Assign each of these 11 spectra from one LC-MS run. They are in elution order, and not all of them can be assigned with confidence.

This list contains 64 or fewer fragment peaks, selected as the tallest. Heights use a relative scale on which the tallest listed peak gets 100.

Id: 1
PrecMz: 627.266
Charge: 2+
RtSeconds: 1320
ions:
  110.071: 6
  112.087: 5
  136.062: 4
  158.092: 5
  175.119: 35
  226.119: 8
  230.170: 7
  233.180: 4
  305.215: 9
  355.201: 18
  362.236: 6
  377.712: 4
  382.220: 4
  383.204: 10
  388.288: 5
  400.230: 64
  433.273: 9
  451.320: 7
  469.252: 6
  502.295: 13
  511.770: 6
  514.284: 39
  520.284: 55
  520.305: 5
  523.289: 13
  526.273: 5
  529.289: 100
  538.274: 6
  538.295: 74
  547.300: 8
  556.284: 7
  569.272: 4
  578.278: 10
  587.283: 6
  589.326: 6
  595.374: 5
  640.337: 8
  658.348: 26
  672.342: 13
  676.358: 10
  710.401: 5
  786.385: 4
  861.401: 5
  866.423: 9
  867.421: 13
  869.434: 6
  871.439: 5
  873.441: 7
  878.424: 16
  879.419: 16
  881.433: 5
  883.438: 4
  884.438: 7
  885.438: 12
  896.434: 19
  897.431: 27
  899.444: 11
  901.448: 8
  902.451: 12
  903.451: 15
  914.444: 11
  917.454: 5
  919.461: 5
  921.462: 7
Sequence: (+304.21)-GAS(+79.97)SS(+79.97)PQR [fairly high, 85%]; else (+304.21)-GASS(+79.97)S(+79.97)PQR [very low, 10%]
Mods: a TMTpro tag on the N-terminus, phosphorylation on S3 and phosphorylation on S5 | Bond coverage: 4 of 7 | Source protein: Serine/arginine repetitive matrix protein 1 (SRRM1, Q8IYB3) | Organism: Homo sapiens
Explained peaks (first sequence): 112.09 (imm(R-NH3)), 158.09 (y1-NH3), 175.12 (y1), 305.22 (cleaved tag), 362.24 (b1), 382.22 (y3-H2O), 383.20 (y3-NH3), 400.23 (y3), 433.27 (b2), 469.25 (y4-H3PO4), 502.30 (b3-H3PO4), 556.28 (y5-H3PO4), 578.28 (prec-H3PO4^2), 589.33 (b4-H3PO4)

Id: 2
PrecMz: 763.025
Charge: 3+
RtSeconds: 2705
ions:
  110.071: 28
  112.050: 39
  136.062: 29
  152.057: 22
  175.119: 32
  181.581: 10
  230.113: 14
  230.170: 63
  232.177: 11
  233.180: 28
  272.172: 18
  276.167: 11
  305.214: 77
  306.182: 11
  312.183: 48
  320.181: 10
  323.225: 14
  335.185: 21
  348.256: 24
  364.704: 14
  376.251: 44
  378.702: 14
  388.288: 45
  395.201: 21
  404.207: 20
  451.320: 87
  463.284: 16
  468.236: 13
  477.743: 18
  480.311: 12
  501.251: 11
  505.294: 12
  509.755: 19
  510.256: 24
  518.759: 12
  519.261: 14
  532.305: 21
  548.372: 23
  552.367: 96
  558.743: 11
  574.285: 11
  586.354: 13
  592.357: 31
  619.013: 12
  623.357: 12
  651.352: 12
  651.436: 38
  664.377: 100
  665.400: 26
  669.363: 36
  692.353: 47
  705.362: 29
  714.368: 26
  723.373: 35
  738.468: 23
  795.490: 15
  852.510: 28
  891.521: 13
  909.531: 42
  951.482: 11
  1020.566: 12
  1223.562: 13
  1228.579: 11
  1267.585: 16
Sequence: (+304.21)-ASS(+79.97)HSS(+79.97)QTQGGGSVTK(+304.21) [low, 60%]; else (+304.21)-ASS(+79.97)HSSQT(+79.97)QGGGSVTK(+304.21) [very low, 25%]; else (+304.21)-ASS(+79.97)HS(+79.97)SQTQGGGSVTK(+304.21) [very low, 5%]
Source protein: Prelamin-A/C (LMNA, P02545) | Organism: Homo sapiens
Explained peaks (first sequence): 110.07 (imm(H)), 305.21 (cleaved tag), 335.19 (b4-H3PO4^2), 348.26 (a1), 376.25 (b1), 378.70 (b5-H3PO4^2), 451.32 (y1), 463.28 (b2), 532.31 (b3-H3PO4), 552.37 (y2), 651.44 (y3), 669.36 (b4-H3PO4), 738.47 (y4), 795.49 (y5), 852.51 (y6), 891.52 (y7-H2O), 909.53 (y7), 1020.57 (y8-NH3)

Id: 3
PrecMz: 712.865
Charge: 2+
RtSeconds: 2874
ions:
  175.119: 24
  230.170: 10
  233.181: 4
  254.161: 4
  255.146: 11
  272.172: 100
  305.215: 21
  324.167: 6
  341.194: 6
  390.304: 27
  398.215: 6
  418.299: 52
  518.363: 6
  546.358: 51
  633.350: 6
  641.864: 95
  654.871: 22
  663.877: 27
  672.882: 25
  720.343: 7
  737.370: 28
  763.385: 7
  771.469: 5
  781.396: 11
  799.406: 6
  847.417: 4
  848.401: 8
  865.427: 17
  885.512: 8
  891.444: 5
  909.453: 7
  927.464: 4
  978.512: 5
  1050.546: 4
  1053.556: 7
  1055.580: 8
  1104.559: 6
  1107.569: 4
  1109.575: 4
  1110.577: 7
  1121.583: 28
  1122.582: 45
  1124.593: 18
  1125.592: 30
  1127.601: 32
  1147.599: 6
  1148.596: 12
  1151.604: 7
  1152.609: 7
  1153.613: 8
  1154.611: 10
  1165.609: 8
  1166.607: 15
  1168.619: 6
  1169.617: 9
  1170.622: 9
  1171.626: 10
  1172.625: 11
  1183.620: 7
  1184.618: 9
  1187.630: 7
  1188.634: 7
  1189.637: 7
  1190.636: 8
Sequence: (+304.21)-IQPAGNTS(+79.97)PR [high, 98%]
Mods: a TMTpro tag on the N-terminus and phosphorylation on S8 | Bond coverage: 6 of 9 | Source protein: Casein kinase I isoform epsilon (CSNK1E, P49674) | Organism: Homo sapiens
Explained peaks: 175.12 (y1), 254.16 (y2-H2O), 255.15 (y2-NH3), 272.17 (y2), 305.22 (cleaved tag), 341.19 (y3-H3PO4), 390.30 (a1), 418.30 (b1), 518.36 (a2), 546.36 (b2), 663.88 (prec-H3PO4^2), 771.47 (b5), 781.40 (y8-H3PO4), 885.51 (b6), 909.45 (y9-H3PO4), 1055.58 (b8-H3PO4)

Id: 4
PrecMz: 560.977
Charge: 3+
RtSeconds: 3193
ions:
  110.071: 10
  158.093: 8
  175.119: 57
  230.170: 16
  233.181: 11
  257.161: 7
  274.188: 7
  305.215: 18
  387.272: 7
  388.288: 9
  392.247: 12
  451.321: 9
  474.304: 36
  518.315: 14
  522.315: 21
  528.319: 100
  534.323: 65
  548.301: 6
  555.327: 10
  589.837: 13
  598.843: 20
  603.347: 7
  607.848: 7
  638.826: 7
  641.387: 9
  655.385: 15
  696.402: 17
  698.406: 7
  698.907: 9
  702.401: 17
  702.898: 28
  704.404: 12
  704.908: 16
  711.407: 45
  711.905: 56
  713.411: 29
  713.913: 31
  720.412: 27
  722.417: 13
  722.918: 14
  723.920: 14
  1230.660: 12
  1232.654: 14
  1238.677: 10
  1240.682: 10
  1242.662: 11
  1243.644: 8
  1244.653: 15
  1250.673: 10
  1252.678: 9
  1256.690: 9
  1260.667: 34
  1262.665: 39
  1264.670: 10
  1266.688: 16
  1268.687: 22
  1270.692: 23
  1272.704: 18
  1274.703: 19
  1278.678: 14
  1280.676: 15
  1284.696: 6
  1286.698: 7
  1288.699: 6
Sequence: (+304.21)-SS(+79.97)SK(+304.21)ESLVR [medium, 65%]; else (+304.21)-SSS(+79.97)K(+304.21)ESLVR [very low, 30%]; else (+304.21)-S(+79.97)SSK(+304.21)ESLVR [very low, 5%]
Source protein: Golgin subfamily A member 4 (GOLGA4, Q13439) | Organism: Homo sapiens
Explained peaks (first sequence): 158.09 (y1-NH3), 175.12 (y1), 257.16 (y2-NH3), 274.19 (y2), 305.22 (cleaved tag), 387.27 (y3), 392.25 (b1), 474.30 (y4), 528.32 (prec-H3PO4^3), 548.30 (b3-H3PO4), 555.33 (b5-H3PO4^2), 598.84 (b6-H3PO4^2), 603.35 (y5), 638.83 (b6-H2O^2), 655.39 (b7-H3PO4^2)

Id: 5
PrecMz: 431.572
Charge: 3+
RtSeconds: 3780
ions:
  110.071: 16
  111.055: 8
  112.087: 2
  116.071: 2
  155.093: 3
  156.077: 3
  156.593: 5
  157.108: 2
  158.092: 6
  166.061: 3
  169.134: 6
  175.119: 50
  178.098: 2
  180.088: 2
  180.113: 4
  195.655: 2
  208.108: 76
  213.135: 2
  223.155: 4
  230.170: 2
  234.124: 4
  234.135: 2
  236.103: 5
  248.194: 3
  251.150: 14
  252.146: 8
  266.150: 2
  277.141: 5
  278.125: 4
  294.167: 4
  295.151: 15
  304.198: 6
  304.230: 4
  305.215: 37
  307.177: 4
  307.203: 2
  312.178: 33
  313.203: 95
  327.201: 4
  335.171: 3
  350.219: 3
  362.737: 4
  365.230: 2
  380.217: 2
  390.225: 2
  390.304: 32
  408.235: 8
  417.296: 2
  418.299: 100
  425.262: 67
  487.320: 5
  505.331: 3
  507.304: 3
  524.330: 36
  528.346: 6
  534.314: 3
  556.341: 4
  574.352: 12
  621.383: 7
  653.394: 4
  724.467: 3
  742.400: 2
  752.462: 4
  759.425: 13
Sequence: (+304.21)-LSS(+79.97)PVLHR [fairly high, 95%]
Mods: a TMTpro tag on the N-terminus and phosphorylation on S3 | Bond coverage: 7 of 7 | Source protein: Drebrin (DBN1, Q16643) | Organism: Homo sapiens
Explained peaks: 110.07 (imm(H)), 112.09 (imm(R-NH3)), 156.59 (y2^2), 157.11 (y1-H2O), 158.09 (y1-NH3), 175.12 (y1), 213.14 (y3^2), 223.16 (int. LH-CO), 251.15 (int. LH), 294.17 (y2-H2O), 295.15 (y2-NH3), 305.22 (cleaved tag), 312.18 (y2), 350.22 (int. VLH), 390.30 (a1), 408.24 (y3-NH3), 418.30 (b1), 425.26 (y3), 487.32 (b2-H2O), 505.33 (b2), 507.30 (y4-NH3), 524.33 (y4), 574.35 (b3-H3PO4), 621.38 (y5)

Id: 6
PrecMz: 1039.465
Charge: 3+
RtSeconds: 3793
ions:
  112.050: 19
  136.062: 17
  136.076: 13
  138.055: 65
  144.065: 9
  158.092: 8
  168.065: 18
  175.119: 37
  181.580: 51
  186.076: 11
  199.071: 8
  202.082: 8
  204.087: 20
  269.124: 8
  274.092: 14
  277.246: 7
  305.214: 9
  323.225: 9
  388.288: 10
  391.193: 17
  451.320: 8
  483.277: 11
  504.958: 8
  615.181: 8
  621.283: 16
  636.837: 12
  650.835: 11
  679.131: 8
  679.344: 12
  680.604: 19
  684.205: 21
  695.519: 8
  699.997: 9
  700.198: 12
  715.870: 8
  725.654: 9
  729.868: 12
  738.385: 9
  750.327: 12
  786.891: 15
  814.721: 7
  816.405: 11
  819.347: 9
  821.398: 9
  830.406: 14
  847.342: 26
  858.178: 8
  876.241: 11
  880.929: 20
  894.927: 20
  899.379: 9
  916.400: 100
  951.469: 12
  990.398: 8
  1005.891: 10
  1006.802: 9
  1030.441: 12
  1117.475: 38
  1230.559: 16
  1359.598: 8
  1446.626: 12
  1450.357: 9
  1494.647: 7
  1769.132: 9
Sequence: (+304.21)-RGPNYTSGYGTNSELSNPS(+79.97)ETESER [high, 99%]
Mods: a TMTpro tag on the N-terminus and phosphorylation on S19 | Bond coverage: 12 of 24 | Source protein: RNA-binding protein FXR1 (FXR1, P51114) | Organism: Homo sapiens
Explained peaks: 136.08 (imm(Y)), 158.09 (y1-NH3), 175.12 (y1), 202.08 (int. NS), 269.12 (int. GPN), 305.21 (cleaved tag), 391.19 (y3), 621.28 (y5), 650.84 (b9^2), 679.34 (b10^2), 729.87 (b11^2), 750.33 (y6), 786.89 (b12^2), 819.35 (y7-H3PO4), 821.40 (b13-H2O^2), 830.41 (b13^2), 894.93 (b14^2), 916.40 (y8-H3PO4), 951.47 (b15^2), 990.40 (y17^2), 1006.80 (prec-H3PO4^3), 1030.44 (y9-H3PO4), 1117.48 (y10-H3PO4), 1230.56 (y11-H3PO4), 1359.60 (y12-H3PO4), 1446.63 (y13-H3PO4)

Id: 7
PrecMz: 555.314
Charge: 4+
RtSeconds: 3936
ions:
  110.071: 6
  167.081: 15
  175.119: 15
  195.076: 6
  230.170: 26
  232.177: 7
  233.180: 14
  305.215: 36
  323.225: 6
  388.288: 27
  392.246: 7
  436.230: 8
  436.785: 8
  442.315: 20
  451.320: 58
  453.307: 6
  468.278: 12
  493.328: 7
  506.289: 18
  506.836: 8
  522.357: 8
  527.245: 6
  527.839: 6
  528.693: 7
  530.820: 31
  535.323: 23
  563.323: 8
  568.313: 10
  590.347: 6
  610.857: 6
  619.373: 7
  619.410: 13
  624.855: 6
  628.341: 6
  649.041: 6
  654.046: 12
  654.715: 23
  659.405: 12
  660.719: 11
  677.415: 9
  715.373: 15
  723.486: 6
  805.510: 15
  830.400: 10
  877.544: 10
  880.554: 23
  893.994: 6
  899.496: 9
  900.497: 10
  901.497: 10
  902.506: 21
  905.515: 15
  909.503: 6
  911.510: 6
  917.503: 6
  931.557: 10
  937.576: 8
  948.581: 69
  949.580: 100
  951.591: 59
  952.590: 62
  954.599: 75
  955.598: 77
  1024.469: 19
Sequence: (+304.21)-SNIQYRS(+79.97)LPRPAK(+304.21) [high, 98%]
Mods: a TMTpro tag on the N-terminus, phosphorylation on S7 and a TMTpro tag on K13 | Bond coverage: 8 of 12 | Source protein: Neuron navigator 1 (NAV1, Q8NEY1) | Organism: Homo sapiens
Explained peaks: 305.22 (cleaved tag), 392.25 (b1), 436.79 (y5^2), 451.32 (y1), 493.33 (y6^2), 506.29 (b2), 522.36 (y2), 527.84 (y7-H3PO4^2), 530.82 (prec-H3PO4^4), 568.31 (b7-H3PO4^2), 619.37 (b3), 619.41 (y3), 624.86 (b8-H3PO4^2)

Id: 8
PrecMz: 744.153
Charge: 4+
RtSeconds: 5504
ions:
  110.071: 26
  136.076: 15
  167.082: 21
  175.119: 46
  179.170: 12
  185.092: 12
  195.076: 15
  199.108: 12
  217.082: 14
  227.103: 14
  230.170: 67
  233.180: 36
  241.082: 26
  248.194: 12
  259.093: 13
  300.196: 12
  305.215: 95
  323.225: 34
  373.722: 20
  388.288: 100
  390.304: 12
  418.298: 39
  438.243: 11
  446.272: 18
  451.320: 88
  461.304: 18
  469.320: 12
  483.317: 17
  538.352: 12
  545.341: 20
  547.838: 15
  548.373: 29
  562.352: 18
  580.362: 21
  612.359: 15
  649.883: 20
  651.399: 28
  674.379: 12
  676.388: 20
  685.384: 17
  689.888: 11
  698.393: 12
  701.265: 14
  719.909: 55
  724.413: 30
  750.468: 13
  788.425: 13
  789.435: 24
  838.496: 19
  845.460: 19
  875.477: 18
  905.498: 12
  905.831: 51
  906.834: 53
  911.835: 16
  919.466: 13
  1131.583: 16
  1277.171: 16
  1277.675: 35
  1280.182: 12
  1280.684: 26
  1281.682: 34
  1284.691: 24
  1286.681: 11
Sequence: (+304.21)-LK(+304.21)SYS(+79.97)EPEK(+304.21)MNEVGLTR [medium, 80%]; else (+304.21)-LK(+304.21)SY(+79.97)SEPEK(+304.21)MNEVGLTR [very low, 15%]; else (+304.21)-LK(+304.21)S(+79.97)YSEPEK(+304.21)MNEVGLTR [very low, 5%]
Source protein: Protein Shroom2 (SHROOM2, Q13796) | Organism: Homo sapiens
Explained peaks (first sequence): 136.08 (imm(Y)), 175.12 (y1), 305.22 (cleaved tag), 390.30 (a1), 418.30 (b1), 446.27 (y4), 469.32 (b3^2), 545.34 (y5), 649.88 (b6-H3PO4^2), 674.38 (y6), 676.39 (y9^2), 788.43 (y7), 789.44 (y11^2), 919.47 (y8)

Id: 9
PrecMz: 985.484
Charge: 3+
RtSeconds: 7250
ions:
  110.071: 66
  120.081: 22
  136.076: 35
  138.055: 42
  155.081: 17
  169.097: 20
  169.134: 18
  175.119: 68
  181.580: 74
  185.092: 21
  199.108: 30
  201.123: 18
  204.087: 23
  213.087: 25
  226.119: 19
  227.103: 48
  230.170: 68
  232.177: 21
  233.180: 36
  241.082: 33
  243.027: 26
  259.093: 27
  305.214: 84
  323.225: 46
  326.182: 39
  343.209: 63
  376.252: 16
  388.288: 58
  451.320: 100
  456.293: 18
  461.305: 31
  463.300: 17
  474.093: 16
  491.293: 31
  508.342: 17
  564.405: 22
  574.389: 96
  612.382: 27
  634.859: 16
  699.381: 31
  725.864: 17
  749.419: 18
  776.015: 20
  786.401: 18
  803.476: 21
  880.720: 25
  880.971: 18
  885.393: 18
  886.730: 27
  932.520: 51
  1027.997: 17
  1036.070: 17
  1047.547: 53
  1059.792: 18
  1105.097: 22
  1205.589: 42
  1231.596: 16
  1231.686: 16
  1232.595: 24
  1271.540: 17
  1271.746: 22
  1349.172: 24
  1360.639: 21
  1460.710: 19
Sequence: (+304.21)-WK(+304.21)SEEEVES(+79.97)DDEYLALPAR [high, 99%]
Mods: a TMTpro tag on the N-terminus, a TMTpro tag on K2 and phosphorylation on S9 | Bond coverage: 9 of 18 | Source protein: Centrosomal protein of 68 kDa (CEP68, Q76N32) | Organism: Homo sapiens
Explained peaks: 136.08 (imm(Y)), 175.12 (y1), 305.21 (cleaved tag), 326.18 (y3-NH3), 343.21 (y3), 456.29 (y4), 463.30 (a1), 491.29 (b1), 634.86 (b5^2), 699.38 (b6^2), 803.48 (y7), 932.52 (y8), 1047.55 (y9), 1231.60 (y11-H3PO4), 1232.60 (y11-H3PO4 13C), 1360.64 (y12-H3PO4)

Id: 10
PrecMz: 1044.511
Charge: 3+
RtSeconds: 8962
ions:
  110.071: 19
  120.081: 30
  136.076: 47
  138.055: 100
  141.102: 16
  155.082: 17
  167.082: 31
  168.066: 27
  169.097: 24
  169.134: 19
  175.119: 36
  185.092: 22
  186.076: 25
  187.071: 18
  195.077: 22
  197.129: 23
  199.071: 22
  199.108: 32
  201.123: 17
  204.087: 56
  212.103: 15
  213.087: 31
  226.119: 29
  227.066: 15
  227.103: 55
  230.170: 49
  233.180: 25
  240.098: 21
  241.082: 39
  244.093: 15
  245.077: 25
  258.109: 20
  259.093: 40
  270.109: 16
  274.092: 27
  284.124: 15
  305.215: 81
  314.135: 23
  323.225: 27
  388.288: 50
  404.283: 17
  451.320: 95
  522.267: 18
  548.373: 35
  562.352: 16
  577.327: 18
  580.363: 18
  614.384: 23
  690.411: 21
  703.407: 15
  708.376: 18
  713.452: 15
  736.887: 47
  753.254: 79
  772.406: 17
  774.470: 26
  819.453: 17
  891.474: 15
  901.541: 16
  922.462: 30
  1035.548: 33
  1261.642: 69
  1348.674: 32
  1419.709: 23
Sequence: (+304.21)-RLSLES(+79.97)EGAGEGAAASPELSALEEAFR [medium, 75%]; else (+304.21)-RLS(+79.97)LESEGAGEGAAASPELSALEEAFR [very low, 15%]
Source protein: Tubulin polymerization-promoting protein (TPPP, O94811) | Organism: Homo sapiens
Explained peaks (first sequence): 120.08 (imm(F)), 175.12 (y1), 305.22 (cleaved tag), 522.27 (y4), 708.38 (b11-H3PO4^2), 736.89 (b12-H3PO4^2), 772.41 (b13-H3PO4^2), 922.46 (y8), 1035.55 (y9), 1261.64 (y11), 1348.67 (y12), 1419.71 (y13)

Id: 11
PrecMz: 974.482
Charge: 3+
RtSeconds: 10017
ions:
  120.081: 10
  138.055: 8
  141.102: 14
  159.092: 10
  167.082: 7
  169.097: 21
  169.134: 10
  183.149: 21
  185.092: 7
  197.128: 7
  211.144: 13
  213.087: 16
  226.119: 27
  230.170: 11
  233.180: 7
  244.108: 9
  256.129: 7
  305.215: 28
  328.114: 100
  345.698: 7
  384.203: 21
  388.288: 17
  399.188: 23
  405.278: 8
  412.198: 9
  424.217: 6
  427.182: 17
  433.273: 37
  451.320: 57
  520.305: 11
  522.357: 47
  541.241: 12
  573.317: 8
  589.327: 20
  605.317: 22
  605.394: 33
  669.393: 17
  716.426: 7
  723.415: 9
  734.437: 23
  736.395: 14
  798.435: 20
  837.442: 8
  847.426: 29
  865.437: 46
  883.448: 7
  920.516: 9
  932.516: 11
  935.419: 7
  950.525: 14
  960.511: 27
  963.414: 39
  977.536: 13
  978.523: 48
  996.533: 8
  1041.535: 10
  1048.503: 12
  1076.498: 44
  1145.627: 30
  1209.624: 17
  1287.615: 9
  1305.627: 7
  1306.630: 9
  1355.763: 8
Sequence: (+304.21)-QSS(+79.97)FEIPDDVPLPAGWEM(+15.99)AK(+304.21) [fairly high, 95%]
Mods: a TMTpro tag on the N-terminus, phosphorylation on S3, oxidation on M18 and a TMTpro tag on K20 | Bond coverage: 10 of 19 | Source protein: Transcriptional coactivator YAP1 (YAP1, P46937) | Organism: Homo sapiens
Explained peaks: 120.08 (imm(F)), 141.10 (int. PA-CO), 159.09 (imm(W)), 169.10 (int. PA), 169.13 (int. VP-CO), 183.15 (int. IP-CO), 185.09 (int. PD-CO), 197.13 (int. VP), 211.14 (int. IP), 213.09 (int. PD), 226.12 (int. PAG), 244.11 (int. GW), 305.22 (cleaved tag), 328.11 (int. PDD), 405.28 (a1), 412.20 (int. PAGW), 427.18 (int. PDDV), 433.27 (b1), 451.32 (y1), 520.31 (b2), 522.36 (y2), 541.24 (int. PAGWE), 573.32 (y8-CH4SO^2), 589.33 (b3-H3PO4), 605.32 (y8^2), 605.39 (y3-CH4SO), 669.39 (y3), 734.44 (y4-CH4SO), 736.40 (b4-H3PO4), 798.44 (y4), 865.44 (b5-H3PO4), 920.52 (y5-CH4SO), 935.42 (a5), 963.41 (b5), 977.54 (y6-CH4SO), 978.52 (b6-H3PO4), 1041.54 (y6), 1048.50 (a6), 1076.50 (b6), 1145.63 (y8-CH4SO), 1209.62 (y8), 1305.63 (b9-H3PO4), 1306.63 (b9-H3PO4 13C), 1355.76 (y10-CH4SO)

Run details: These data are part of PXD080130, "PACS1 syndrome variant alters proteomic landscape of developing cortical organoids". The sample is from Homo sapiens. Sample details: material: cortical organoids. Proteins were proteolysed with trypsin. Recorded with HCD fragmentation (instrument: Orbitrap Fusion Lumos).